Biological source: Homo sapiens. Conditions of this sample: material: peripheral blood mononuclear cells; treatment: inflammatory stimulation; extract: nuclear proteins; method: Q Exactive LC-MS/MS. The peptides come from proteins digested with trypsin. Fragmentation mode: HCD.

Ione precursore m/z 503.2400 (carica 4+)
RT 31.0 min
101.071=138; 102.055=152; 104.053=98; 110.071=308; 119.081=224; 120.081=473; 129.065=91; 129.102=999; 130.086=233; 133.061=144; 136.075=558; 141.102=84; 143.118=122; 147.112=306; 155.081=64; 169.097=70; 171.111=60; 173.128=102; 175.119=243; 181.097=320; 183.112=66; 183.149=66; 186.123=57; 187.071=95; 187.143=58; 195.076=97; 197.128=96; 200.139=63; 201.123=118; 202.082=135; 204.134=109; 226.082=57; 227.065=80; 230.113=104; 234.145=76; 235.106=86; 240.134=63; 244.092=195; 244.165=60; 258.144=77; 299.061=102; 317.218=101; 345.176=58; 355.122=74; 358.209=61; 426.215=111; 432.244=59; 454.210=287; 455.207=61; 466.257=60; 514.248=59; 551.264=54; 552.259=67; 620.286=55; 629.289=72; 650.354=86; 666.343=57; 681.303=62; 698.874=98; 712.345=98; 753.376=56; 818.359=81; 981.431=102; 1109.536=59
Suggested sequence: TQDQ[+0.9840]ISNIKYHEEFEK (75%); TQDQISNIKYHEEFEK with an M+1 precursor (10%); TQ[+0.9840]DQISNIKYHEEFEK (5%); TQDQISN[+0.9840]IKYHEEFEK (5%)
Neutral mass: 2008.931 Da
Matched peaks for the first candidate:
129.102 y1-H2O
136.075 Y immonium
120.081 F immonium
110.071 H immonium
147.112 y1
130.086 y1-NH3
102.055 E immonium
101.071 Q immonium
230.113 b2
981.431 y7
712.345 y11^2
818.359 y6
258.144 y2-H2O
552.259 y4
681.303 y5
1109.536 y8